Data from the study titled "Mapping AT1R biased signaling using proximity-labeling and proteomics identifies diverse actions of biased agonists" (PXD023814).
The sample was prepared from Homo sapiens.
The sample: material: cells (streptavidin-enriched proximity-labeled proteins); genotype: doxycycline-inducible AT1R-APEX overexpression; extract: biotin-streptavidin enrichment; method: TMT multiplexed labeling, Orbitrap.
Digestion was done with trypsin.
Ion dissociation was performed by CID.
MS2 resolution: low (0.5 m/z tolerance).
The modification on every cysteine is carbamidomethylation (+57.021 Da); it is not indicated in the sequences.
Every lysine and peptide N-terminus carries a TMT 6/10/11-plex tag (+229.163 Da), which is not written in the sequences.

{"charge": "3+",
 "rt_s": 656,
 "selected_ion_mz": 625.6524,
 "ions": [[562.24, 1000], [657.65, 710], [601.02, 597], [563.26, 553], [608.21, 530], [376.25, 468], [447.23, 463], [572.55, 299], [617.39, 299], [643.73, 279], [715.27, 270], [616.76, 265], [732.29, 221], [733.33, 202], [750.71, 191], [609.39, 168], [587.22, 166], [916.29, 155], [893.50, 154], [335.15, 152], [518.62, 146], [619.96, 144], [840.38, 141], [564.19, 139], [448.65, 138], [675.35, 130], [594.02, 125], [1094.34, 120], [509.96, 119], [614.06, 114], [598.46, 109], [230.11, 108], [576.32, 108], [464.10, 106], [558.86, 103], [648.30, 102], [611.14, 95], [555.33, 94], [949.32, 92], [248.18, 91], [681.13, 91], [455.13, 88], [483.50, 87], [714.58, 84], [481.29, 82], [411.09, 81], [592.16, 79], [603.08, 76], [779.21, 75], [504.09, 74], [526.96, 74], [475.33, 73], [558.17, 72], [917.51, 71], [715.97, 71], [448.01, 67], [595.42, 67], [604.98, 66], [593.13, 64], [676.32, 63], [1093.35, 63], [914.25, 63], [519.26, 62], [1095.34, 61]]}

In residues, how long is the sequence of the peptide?
It has 14 residues.

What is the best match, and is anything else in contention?
#1 NHEAGTSGCGIDAK | 99%

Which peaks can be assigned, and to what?
y1 (376.25); y2 (447.23); b2-NH3 or b7++ (464.10); y7++ (475.33); b2 (481.29); y8++ (518.62); y3 (562.24); b9++ (572.55); b10++ (601.02); precursor-H2O+++ (619.96); b11-H2O++ (648.30); b11++ (657.65); y4 (675.35); y4 M+1 (676.32); b4 (681.13); b12++ or y5-NH3 (715.27); y5 (732.29); b13++ (750.71); y7 (949.32)

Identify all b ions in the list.
b2, b4, b9, b10, b11 and b13.

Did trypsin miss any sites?
Missed cleavages: none.

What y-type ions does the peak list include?
y1, y2, y3, y4, y5, y7 and y8.

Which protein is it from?
Centrosomal protein of 170 kDa (CEP170, Q5SW79), residues 204 to 217.